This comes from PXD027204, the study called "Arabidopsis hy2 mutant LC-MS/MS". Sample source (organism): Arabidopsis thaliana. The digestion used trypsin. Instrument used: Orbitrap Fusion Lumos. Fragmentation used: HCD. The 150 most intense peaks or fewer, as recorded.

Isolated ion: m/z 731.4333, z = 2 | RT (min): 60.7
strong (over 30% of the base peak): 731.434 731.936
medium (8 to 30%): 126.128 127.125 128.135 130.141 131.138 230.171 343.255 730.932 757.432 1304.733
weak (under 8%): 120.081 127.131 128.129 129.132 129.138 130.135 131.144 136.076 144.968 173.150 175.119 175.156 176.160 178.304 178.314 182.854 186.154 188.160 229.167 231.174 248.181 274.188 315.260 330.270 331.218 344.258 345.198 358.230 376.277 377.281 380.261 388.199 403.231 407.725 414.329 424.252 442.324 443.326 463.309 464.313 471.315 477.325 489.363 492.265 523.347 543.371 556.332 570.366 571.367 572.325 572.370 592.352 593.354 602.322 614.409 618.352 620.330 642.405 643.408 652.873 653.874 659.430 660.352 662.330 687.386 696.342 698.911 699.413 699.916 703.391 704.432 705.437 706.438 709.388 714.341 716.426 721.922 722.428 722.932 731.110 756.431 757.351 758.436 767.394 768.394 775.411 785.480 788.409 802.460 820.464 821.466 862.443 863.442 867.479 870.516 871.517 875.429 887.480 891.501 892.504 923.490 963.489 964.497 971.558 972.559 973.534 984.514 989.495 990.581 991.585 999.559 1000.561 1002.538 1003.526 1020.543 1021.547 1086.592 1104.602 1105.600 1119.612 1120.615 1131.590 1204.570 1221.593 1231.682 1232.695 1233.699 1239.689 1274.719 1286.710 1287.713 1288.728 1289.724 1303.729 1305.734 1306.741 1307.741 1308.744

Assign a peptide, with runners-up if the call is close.
(tmt)-LVEADIESK(tmt) (confident, 99%)

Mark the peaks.
| m/z | ion |
|---|---|
| 376.28 | y1 |
| 463.31 | y2 |
| 592.35 | y3 |
| 705.44 | y4 |
| 820.46 | y5 |
| 891.50 | y6 |
| 1020.54 | y7 |
| 1119.61 | y8 |
| 343.26 | b1 |
| 442.32 | b2 |
| 571.37 | b3 |
| 642.41 | b4 |
| 757.43 | b5 |
| 870.52 | b6 |
| 999.56 | b7 |
| 1086.59 | b8 |
| 802.46 | y5-H2O |
| 1002.54 | y7-H2O |
| 1003.53 | y7-NH3 |
| 315.26 | a1 |
| 414.33 | a2 |
| 543.37 | a3 |
| 614.41 | a4 |
| 971.56 | a7 |
| 722.43 | parent-H2O^2+ |
| 731.43 | parent^2+ |
| 230.17 | tag ion |
| 126.13 | reporter ion |
| 127.13 | reporter ion |
| 127.13 | reporter ion |
| 128.13 | reporter ion |
| 128.14 | reporter ion |
| 129.13 | reporter ion |
| 129.14 | reporter ion |
| 130.14 | reporter ion |
| 130.14 | reporter ion |
| 131.14 | reporter ion |
| 131.14 | reporter ion |
| 231.17 | tag ion M+1 |
| 344.26 | b1 M+1 |
| 377.28 | y1 M+1 |
| 443.33 | b2 M+1 |
| 464.31 | y2 M+1 |
| 572.37 | b3 M+1 |
| 593.35 | y3 M+1 |
| 643.41 | b4 M+1 |
| 706.44 | y4 M+1 |
| 722.93 | parent-H2O^2+ M+1 |
| 731.94 | parent^2+ M+1 |
| 758.44 | b5 M+1 |
| 821.47 | y5 M+1 |
| 871.52 | b6 M+1 |
| 892.50 | y6 M+1 |
| 972.56 | a7 M+1 |
| 1000.56 | b7 M+1 |
| 1021.55 | y7 M+1 |
| 1120.62 | y8 M+1 |

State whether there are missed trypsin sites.
It has none.

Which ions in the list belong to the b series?
b1, b2, b3, b4, b5, b6, b7 and b8.

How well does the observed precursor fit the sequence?
m/z (calc) = 731.4319; error = +1.9 ppm.

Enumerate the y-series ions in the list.
y1, y2, y3, y4, y5, y6, y7 and y8.